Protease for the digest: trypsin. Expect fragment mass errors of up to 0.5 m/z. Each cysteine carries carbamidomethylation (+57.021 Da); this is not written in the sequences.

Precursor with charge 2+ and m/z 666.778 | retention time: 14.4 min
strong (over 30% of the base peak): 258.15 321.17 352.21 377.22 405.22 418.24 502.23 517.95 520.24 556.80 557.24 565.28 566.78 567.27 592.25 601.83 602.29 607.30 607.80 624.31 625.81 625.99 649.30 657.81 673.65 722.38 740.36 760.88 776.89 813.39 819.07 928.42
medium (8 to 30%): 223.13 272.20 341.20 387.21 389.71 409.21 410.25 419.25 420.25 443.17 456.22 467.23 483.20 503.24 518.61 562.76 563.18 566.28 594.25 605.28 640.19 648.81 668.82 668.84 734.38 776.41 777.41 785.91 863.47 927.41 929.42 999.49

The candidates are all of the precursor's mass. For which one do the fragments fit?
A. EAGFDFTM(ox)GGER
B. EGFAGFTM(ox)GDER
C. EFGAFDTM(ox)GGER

Pick A, EAGFDFTM(ox)GGER. Number of matched b and y ions: 9 for A, 5 for B and 6 for C.

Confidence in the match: 99%
Fragment assignments:
258.15: b3
377.22: a4
387.21: b4-H2O
405.22: b4
418.24: y4
502.23: b5-H2O
520.24: b5
565.28: y5
566.78: y10++
602.29: y11++
649.30: b6-H2O or y6-NH3
657.81: precursor-H2O++
813.39: y7
928.42: y8
929.42: y8 isotope